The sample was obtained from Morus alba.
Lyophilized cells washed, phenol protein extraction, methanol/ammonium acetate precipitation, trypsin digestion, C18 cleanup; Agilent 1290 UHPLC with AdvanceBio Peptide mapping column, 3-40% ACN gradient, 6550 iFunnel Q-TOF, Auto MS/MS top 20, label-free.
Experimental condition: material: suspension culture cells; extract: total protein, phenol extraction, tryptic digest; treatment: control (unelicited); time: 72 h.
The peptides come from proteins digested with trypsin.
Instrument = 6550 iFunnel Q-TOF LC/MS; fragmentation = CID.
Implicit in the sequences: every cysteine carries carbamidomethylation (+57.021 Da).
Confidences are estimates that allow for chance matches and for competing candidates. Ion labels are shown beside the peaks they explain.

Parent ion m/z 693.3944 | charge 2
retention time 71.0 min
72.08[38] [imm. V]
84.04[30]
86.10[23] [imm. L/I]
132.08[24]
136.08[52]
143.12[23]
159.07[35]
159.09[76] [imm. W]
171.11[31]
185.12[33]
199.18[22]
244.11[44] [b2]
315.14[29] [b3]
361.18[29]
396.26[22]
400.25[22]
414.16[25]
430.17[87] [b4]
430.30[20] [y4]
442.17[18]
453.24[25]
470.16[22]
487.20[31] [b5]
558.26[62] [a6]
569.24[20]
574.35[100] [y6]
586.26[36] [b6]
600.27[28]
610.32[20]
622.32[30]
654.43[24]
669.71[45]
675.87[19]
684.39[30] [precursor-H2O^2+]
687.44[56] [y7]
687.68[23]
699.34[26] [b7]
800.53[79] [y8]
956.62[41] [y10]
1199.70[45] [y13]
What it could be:
* WGADGVIIGSAIVK: firm
Modified residues: none | Chemical formula: C64H104N16O18 | Calculated monoisotopic mass: 1384.7715 Da | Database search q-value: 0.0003 | Measured neutral mass: 1384.774 Da